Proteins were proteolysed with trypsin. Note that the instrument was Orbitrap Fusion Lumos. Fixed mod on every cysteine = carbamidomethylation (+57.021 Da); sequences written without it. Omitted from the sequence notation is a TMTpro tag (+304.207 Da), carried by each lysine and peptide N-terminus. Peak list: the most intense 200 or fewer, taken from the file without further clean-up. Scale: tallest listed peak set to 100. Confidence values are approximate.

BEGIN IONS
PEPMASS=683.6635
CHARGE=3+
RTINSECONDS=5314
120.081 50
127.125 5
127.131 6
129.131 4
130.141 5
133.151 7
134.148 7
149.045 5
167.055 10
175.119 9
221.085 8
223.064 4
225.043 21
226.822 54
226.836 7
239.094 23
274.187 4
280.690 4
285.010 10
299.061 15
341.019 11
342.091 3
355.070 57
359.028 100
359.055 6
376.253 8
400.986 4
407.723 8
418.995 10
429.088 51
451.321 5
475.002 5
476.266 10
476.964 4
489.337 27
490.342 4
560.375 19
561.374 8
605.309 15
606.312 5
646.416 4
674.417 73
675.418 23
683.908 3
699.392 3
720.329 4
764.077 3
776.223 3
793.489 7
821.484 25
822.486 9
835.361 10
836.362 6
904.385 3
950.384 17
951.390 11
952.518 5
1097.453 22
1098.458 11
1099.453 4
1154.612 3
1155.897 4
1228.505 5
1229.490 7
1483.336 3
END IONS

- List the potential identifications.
  ALANFMFDS[Formyl]DEAMVR
Match confidence: 0.90

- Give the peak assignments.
  674.417 (b4); 120.081 (immonium F); 489.337 (b2); 821.484 (b5); 675.418 (b4 M+1); 1097.453 (y9); 560.375 (b3); 950.384 (y8); 605.309 (y5); 951.390 (y8 M+1); 1098.458 (y9 M+1); 476.266 (y4); 835.361 (y7); 175.119 (y1); 822.486 (b5 M+1); 376.253 (b1); 561.374 (b3 M+1); 134.148 (tag reporter); 793.489 (a5); 133.151 (tag reporter); 836.362 (y7 M+1); 127.131 (tag reporter); 952.518 (b6); 1228.505 (y10); 606.312 (y5 M+1); 127.125 (tag reporter); 130.141 (tag reporter); 274.187 (y2); 490.342 (b2 M+1); 1099.453 (y9 M+2); 129.131 (tag reporter); 720.329 (y6)

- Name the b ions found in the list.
  b1, b2, b3, b4, b5 and b6.

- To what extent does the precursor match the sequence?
  Expected m/z 683.6629; deviation +0.9 ppm.

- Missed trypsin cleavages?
  No missed cleavages.

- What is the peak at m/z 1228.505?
  m/z 1228.505 corresponds to y10, i.e. the last 10 residues (MFDSDEAMVR), charge 1+.